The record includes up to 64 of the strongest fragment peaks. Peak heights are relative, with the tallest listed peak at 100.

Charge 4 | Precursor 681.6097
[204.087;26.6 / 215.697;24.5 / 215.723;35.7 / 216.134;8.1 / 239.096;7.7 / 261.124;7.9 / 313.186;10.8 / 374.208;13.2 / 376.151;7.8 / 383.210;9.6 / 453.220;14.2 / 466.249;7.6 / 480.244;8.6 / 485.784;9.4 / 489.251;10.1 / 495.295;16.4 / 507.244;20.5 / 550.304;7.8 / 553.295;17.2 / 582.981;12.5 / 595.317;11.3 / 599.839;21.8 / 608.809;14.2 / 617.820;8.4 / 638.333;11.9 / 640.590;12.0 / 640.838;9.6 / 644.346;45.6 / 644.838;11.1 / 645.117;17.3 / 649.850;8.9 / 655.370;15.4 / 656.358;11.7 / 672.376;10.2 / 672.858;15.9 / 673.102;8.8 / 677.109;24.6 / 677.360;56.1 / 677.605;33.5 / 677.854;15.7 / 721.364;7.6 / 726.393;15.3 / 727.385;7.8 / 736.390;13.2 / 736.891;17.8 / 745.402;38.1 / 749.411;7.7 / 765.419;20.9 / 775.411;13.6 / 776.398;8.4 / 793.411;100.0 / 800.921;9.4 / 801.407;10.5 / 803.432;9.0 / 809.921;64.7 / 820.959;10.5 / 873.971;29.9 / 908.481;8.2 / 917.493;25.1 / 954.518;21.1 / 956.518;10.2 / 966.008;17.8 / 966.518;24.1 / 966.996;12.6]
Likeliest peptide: EWIRAHPSKEQYVEQVAPPRRF (confident)
Precursor error: +0.2 ppm
Protein match: Uncharacterized protein (HERILL_LOCUS5475, A0A7R8YSD0)
Protein's organism: Hermetia illucens
Observed mass: 2722.410 Da
Residues whose order the peaks leave open: E1-W2, I3-A5, Q11-Y12, Q15-R20, R21-F22
Fragment ions: {"485.784": "y8^2+", "550.304": "y9^2+ +E", "599.839": "y10^2+ +V", "745.402": "y12^2+ +QY", "809.921": "y13^2+ +E", "873.971": "y14^2+ +K", "582.981": "y14^3+", "917.493": "y15^2+ +S", "966.008": "y16^2+ +P", "644.346": "y16^3+", "803.432": "y20^3+", "656.358": "b5", "793.411": "b6 +H", "489.251": "b8^2+ +PS", "553.295": "b9^2+ +K", "617.820": "b10^2+ +E", "801.407": "b20^3+", "655.370": "y5-NH3", "726.393": "y6-NH3", "672.376": "y11-H2O^2+", "672.858": "y11-NH3^2+", "736.390": "y12-H2O^2+", "736.891": "y12-NH3^2+", "800.921": "y13-H2O^2+", "908.481": "y15-H2O^2+", "638.333": "b5-H2O", "775.411": "b6-H2O", "776.398": "b6-NH3", "480.244": "b8-H2O^2+", "608.809": "b10-H2O^2+", "765.419": "a6", "677.109": "parent-H2O^4+", "677.360": "parent-NH3^4+", "216.134": "internal SK", "313.186": "internal PSK", "677.605": "parent-NH3^4+ isotope", "677.854": "parent-NH3^4+ 2nd isotope", "966.518": "y16^2+ isotope"}

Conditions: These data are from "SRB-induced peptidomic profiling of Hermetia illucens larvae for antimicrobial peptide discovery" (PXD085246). Sample source (organism): Hermetia illucens. Protease treatment was omitted before the peptides were measured. Acquisition: HCD on Q Exactive HF-X.